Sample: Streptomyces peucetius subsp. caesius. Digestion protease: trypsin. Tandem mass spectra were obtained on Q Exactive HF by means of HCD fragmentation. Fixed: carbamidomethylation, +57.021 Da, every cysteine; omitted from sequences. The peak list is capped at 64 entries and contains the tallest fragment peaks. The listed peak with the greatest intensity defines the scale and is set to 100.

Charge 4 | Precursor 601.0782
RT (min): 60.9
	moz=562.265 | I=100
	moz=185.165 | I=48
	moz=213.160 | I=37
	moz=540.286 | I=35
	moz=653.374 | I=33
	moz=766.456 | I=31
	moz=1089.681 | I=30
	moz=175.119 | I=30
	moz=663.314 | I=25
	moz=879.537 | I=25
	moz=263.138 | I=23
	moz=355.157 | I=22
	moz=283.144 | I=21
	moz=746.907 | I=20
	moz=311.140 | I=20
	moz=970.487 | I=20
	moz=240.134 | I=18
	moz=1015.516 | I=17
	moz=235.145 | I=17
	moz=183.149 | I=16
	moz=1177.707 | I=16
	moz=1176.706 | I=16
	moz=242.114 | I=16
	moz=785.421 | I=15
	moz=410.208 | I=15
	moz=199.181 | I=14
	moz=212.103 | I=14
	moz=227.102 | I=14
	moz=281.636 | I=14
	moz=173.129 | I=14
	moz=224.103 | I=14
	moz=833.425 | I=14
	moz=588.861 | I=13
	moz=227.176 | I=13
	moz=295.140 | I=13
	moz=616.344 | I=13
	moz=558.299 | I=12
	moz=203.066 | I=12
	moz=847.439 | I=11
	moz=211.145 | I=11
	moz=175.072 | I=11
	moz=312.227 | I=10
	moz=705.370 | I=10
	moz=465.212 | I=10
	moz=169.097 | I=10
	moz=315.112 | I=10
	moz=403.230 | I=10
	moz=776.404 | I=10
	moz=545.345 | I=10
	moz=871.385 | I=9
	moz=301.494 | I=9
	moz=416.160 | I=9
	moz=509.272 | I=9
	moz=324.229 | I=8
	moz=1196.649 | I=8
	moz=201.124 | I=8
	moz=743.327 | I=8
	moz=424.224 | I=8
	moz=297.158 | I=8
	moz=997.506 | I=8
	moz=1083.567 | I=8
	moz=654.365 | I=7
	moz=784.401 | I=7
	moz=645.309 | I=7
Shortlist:
1. SDWKPEQPGSISPILLLHLDR	99%
Error: +1.5 ppm | Explained intensity: 30% | Residues the ladder does not order: S1-D2, W3-E6, P8-I11, P13-I14, L19-D20
Marked peaks: {"a(2)": 175.072, "y(1)": 175.119, "b(2)": 203.066, "internal PGS-H2O": 224.103, "internal PGS": 242.114, "internal PIL": 324.229, "y(3)": 403.230, "y(4)": 540.286, "y(9)²⁺": 545.345, "y(10)²⁺": 588.861, "y(5)": 653.374, "b(6)": 743.327, "y(6)": 766.456, "b(7)": 871.385, "y(7)": 879.537, "y(9)": 1089.681, "y(10)": 1176.706, "y(10) 13C": 1177.707}